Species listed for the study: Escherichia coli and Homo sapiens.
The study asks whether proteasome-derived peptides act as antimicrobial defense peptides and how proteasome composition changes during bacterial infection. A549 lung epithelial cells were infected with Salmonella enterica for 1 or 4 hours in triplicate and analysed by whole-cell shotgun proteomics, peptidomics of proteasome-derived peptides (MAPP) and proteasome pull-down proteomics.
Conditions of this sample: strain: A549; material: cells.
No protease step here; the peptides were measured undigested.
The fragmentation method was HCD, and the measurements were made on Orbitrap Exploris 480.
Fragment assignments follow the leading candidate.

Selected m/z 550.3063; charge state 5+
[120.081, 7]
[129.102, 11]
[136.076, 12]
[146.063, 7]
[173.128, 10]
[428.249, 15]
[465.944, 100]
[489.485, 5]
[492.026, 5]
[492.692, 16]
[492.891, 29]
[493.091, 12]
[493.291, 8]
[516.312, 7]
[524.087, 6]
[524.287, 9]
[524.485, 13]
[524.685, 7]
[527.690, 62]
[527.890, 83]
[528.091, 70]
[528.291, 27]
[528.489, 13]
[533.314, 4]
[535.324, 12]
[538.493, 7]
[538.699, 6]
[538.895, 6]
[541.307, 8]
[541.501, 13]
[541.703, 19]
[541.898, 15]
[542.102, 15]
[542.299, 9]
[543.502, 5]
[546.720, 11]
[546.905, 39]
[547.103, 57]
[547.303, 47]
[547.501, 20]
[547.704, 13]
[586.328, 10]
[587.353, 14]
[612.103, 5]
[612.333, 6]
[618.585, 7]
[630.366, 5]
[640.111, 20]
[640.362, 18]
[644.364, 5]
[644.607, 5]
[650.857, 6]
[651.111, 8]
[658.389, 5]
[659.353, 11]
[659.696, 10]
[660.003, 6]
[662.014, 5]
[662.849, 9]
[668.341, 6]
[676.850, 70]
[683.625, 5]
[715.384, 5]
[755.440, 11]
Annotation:
465.94	y12³⁺
676.85	b10²⁺
547.10	parent-NH3⁵⁺ M+1
547.30	parent-NH3⁵⁺ M+2
546.91	parent-NH3⁵⁺
492.89	y20⁵⁺ M+1
547.50	parent-NH3⁵⁺ M+3
492.69	y20⁵⁺
428.25	y11³⁺
587.35	y5
493.09	y20⁵⁺ M+2
755.44	y7
493.29	y20⁵⁺ M+3
516.31	y4
146.06	a1
668.34	b10-NH3²⁺
612.33	b9²⁺
658.39	y6
Suggested sequence: (ac)-MDMKRRIHLELRNRTPAAVREL
Confidence in the match: 90%
Modifications: acetylation on the N-terminus
Mass error: -0.3 ppm
Matched intensity: 43%
Organism: Homo sapiens
Observed mass: 2746.495 Da
Stretches of unproven order: M1-D2, M3-L9, R12-T15, V19-L22